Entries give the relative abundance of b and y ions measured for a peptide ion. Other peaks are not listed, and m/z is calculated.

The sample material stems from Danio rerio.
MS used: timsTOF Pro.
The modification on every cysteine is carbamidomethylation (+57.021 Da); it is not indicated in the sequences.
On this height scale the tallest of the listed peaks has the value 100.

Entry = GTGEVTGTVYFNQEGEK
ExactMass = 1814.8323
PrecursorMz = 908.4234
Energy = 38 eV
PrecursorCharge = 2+
(345.14, 100.0) (b4); (444.21, 67.7) (b5); (703.33, 57.5) (b8); (802.39, 51.1) (b9); (333.18, 50.5) (y3)
(704.32, 50.5) (y6); (965.46, 43.6) (b10); (545.26, 38.2) (b6); (1112.53, 26.3) (b11); (1113.52, 26.3) (y9)
(1372.64, 25.3) (y12); (1014.45, 24.2) (y8); (1226.57, 23.1) (b12); (1214.57, 21.5) (y10); (1271.59, 21.5) (y11)
(462.22, 21.0) (y4); (1354.63, 14.5) (b13); (1483.67, 14.0) (b14); (590.28, 12.9) (y5); (851.39, 12.9) (y7)
(602.28, 9.7) (b7)
END

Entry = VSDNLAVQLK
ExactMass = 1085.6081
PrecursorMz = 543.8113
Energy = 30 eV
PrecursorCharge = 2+
(558.36, 100.0) (y5); (987.55, 67.5) (y9); (487.32, 57.9) (y4); (260.20, 54.4) (y2); (785.49, 54.4) (y7)
(900.51, 51.8) (y8); (388.26, 49.1) (y3); (600.30, 34.2) (b6); (416.18, 22.8) (b4); (671.45, 21.1) (y6)
END

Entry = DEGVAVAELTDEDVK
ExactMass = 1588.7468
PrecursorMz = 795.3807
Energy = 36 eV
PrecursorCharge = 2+
(401.17, 100.0) (b4); (472.20, 70.7) (b5); (302.10, 63.0) (b3); (245.08, 54.3) (b2); (605.28, 54.3) (y5)
(948.45, 52.2) (y8); (1189.59, 48.9) (y11); (571.27, 44.6) (b6); (361.21, 43.5) (y3); (985.48, 37.0) (b10)
(1019.49, 32.6) (y9); (819.41, 23.9) (y7); (1118.56, 14.1) (y10); (706.33, 12.0) (y6); (771.35, 9.8) (b8)
END

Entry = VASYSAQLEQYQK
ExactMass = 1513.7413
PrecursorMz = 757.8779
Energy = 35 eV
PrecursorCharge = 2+
(808.42, 100.0) (y6); (438.23, 81.4) (y3); (936.48, 72.6) (y7); (421.21, 67.6) (b4); (1094.55, 65.7) (y9)
(508.24, 63.7) (b5); (1007.52, 50.0) (y8); (258.14, 45.1) (b3); (695.34, 44.1) (y5); (275.17, 41.2) (y2)
(707.34, 39.2) (b7); (579.28, 36.3) (b6); (1077.52, 27.4) (b10); (566.29, 25.5) (y4); (1344.64, 22.5) (y11)
(949.46, 19.6) (b9); (1415.68, 9.8) (y12); (820.42, 8.8) (b8); (1257.61, 8.8) (y10)
END

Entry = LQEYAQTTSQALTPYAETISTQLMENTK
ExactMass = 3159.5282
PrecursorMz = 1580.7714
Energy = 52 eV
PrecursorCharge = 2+
(733.35, 100.0) (b6); (248.16, 82.0) (y2); (1334.66, 72.0) (b12); (362.20, 70.0) (y3); (1150.54, 64.0) (b10)
(863.43, 50.0) (y7); (735.37, 48.0) (y6); (1435.71, 48.0) (b13); (622.29, 44.0) (y5); (1465.72, 44.0) (y13)
(371.19, 40.0) (b3); (1051.51, 40.0) (y9); (534.26, 38.0) (b4); (1221.57, 38.0) (b11); (491.25, 24.0) (y4)
(935.45, 22.0) (b8); (605.29, 18.0) (b5); (834.40, 18.0) (b7); (964.48, 18.0) (y8); (1022.48, 18.0) (b9)
END

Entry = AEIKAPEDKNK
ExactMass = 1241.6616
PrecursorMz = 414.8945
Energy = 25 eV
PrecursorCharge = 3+
(401.21, 100.0) (y7^2); (389.25, 93.3) (y3); (521.80, 85.6) (y9^2); (730.37, 80.8) (y6); (504.28, 71.1) (y4)
(365.69, 60.6) (y6^2); (513.30, 58.6) (b5); (586.32, 58.6) (y10^2); (261.16, 49.0) (y2); (442.27, 45.2) (b4)
(465.26, 41.4) (y8^2); (305.68, 40.4) (b6^2); (252.64, 39.4) (y4^2); (801.41, 35.6) (y7); (739.40, 26.9) (b7)
(854.43, 24.0) (b8); (610.36, 21.2) (b6); (633.32, 17.3) (y5); (314.17, 9.6) (b3)
END

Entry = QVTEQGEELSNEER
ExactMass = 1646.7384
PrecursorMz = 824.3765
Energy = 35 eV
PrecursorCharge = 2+
(634.28, 100.0) (y5); (547.25, 56.3) (y4); (747.36, 50.0) (y6); (458.22, 49.7) (b4); (433.20, 41.0) (y3)
(876.41, 35.3) (y7); (1062.47, 32.0) (y9); (586.28, 26.7) (b5); (329.18, 22.3) (b3); (304.16, 22.0) (y2)
(1014.47, 22.0) (b9); (228.13, 19.0) (b2); (1190.53, 16.7) (y10); (1005.45, 16.3) (y8); (772.35, 15.7) (b7)
(1473.63, 15.7) (b13); (1101.51, 14.7) (b10); (643.30, 8.7) (b6); (1420.62, 7.3) (y12); (901.39, 7.0) (b8)
(1319.57, 3.3) (y11); (1519.69, 3.0) (y13)
END

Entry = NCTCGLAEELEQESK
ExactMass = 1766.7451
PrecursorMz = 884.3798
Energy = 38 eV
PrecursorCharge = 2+
(275.08, 100.0) (b2); (706.26, 67.2) (b6); (234.14, 36.0) (y2); (363.19, 36.0) (y3); (733.37, 32.8) (y6)
(376.13, 28.8) (b3); (491.25, 28.8) (y4); (1148.47, 28.8) (b10); (862.42, 28.0) (y7); (991.46, 27.2) (y8)
(1493.68, 24.0) (y13); (593.18, 19.2) (b5); (906.34, 16.0) (b8); (1392.63, 15.2) (y12); (536.16, 8.0) (b4)
(620.29, 7.2) (y5); (777.30, 7.2) (b7); (1062.49, 7.2) (y9); (1175.58, 7.2) (y10); (1232.60, 7.2) (y11)
END

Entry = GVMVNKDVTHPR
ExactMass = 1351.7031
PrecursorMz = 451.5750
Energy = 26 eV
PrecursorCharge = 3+
(483.76, 100.0) (y8^2); (426.74, 78.7) (y7^2); (272.17, 55.9) (y2); (609.35, 51.7) (y5); (598.81, 42.2) (y10^2)
(510.28, 39.3) (y4); (409.23, 35.5) (y3); (744.37, 34.6) (b7); (724.37, 34.1) (y6); (533.29, 33.2) (y9^2)
(362.69, 27.5) (y6^2); (305.18, 26.1) (y5^2); (541.28, 19.4) (b10^2); (944.49, 17.5) (b9); (966.51, 16.1) (y8)
(852.47, 10.9) (y7); (288.14, 10.0) (b3); (648.35, 10.0) (y11^2); (589.80, 5.7) (b11^2); (843.44, 5.2) (b8)
END